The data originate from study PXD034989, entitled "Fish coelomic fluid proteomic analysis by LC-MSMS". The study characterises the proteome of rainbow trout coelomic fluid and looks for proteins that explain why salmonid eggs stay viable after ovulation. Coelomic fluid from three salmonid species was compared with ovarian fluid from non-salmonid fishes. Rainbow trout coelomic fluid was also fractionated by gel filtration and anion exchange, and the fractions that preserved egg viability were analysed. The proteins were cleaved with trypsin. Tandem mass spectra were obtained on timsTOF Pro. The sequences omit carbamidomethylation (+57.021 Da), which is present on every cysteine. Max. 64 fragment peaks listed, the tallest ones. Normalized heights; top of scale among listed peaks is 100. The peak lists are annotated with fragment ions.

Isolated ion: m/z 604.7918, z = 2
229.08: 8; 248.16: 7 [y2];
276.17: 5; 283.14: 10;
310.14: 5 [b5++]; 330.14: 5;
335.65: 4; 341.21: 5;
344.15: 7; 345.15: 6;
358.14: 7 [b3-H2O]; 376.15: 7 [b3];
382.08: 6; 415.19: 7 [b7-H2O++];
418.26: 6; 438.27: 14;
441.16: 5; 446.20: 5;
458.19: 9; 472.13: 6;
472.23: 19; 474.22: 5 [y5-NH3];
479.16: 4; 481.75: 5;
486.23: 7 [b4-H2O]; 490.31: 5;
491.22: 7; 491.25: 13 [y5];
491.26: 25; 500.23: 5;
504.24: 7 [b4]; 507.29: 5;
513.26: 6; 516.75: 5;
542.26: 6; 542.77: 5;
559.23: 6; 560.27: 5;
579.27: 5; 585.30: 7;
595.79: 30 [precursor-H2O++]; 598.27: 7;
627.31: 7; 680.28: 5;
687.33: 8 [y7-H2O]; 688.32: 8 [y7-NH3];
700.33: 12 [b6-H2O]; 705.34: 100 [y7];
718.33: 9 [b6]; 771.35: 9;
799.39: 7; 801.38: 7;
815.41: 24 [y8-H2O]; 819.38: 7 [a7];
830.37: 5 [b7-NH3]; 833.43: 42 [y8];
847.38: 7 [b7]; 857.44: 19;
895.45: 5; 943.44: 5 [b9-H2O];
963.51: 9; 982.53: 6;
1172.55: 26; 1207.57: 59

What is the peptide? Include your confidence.
1. LM(ox)DKDVEGGTK, 90%